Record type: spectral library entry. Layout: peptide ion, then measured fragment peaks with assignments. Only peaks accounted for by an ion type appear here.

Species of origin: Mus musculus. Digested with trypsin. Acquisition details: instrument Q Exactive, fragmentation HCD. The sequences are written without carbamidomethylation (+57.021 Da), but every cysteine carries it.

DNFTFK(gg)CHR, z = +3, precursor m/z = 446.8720
110.072,10 [Imm-H]
120.081,100 [Imm-F]
175.119,34 [y1]
202.082,14 [a2]
212.066,13 [b2-H2O]
213.050,21 [b2-NH3]
221.128,39 [int(FT-CO)]
230.077,46 [b2]
249.123,8 [int(FT)]
312.177,21 [y2]
357.676,22 [y4++]
431.211,52 [y5++]
472.208,54 [y3]
472.730,8 [y6-H2O++]
481.734,59 [y6++]
546.266,10 [y7-H2O++]
555.269,36 [y7++]
603.774,9 [y8-NH3++]
714.345,34 [y4]
861.413,23 [y5]
962.455,8 [y6]
Certainty: secure, 99%

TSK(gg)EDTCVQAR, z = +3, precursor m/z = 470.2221
101.072,6 [Imm-Q]
133.043,32 [Imm-C(cam)]
158.092,6 [y1-NH3]
161.092,31 [a2]
175.119,25 [y1]
189.087,20 [b2]
246.156,28 [y2]
317.160,6 [y5++]
356.201,7 [y3-H2O]
357.191,11 [y3-NH3]
372.187,6 [int(K(gg)E)]
374.214,100 [y3]
379.671,6 [b6-H2O++]
388.673,6 [b6++]
473.283,90 [y4]
487.213,5 [int(K(gg)ED)]
588.262,6 [int(K(gg)EDT)]
610.790,10 [y9++]
616.289,6 [y5-NH3]
633.313,45 [y5]
657.281,6 [b5-H2O]
675.294,8 [b5]
734.361,12 [y6]
758.333,6 [b6-H2O]
776.342,8 [b6]
849.387,13 [y7]
936.371,5 [b7]
978.428,13 [y8]
Certainty: secure, 99%

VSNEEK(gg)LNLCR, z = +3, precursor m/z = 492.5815
102.055,12 [Imm-E]
159.113,13 [a2]
175.119,98 [y1]
187.108,28 [b2]
335.149,43 [y2]
448.230,57 [y3]
562.276,88 [y4]
675.361,100 [y5]
688.832,12 [y10++]
917.496,14 [y6]
1046.534,28 [y7]
Certainty: secure, 99%

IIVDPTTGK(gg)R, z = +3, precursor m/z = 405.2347
86.097,100 [Imm-L/I]
175.119,4 [y1]
185.164,9 [int(IV-CO)]
199.180,18 [a2]
213.160,6 [int(IV)]
227.175,8 [b2]
378.707,3 [y6-NH3++]
387.216,14 [y6++]
474.279,6 [y3]
575.326,11 [y4]
676.372,6 [y5]
756.396,3 [y6-NH3]
773.430,8 [y6]
Certainty: secure, 99%

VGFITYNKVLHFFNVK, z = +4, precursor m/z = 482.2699
136.075,43 [Imm-Y]
147.113,18 [y1]
157.097,16 [b2]
177.102,72 [int(GF-CO)]
205.097,27 [int(GF)]
215.140,9 [int(IT)]
237.123,32 [int(TY-CO)]
251.149,12 [int(LH)]
265.119,8 [int(TY)]
396.211,13 [y6++]
503.948,11 [y12+++]
507.292,16 [y4]
623.357,31 [y10++]
704.887,32 [y11++]
755.414,100 [y12++]
791.417,38 [y6]
811.951,32 [y13++]
904.503,40 [y7]
1003.575,29 [y8]
Certainty: secure, 99%

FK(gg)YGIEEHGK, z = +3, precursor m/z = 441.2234
102.055,21 [Imm-E]
110.072,62 [Imm-H]
120.081,100 [Imm-F]
129.102,70 [y1-H2O]
130.086,14 [y1-NH3]
136.076,90 [Imm-Y]
147.113,25 [y1]
204.134,19 [y2]
291.137,17 [y5-H2O++]
341.192,32 [y3]
452.227,13 [y4-H2O]
466.727,15 [y8++]
470.235,16 [y4]
581.266,22 [y5-H2O]
599.278,35 [y5]
769.382,32 [y7]
Certainty: secure, 99%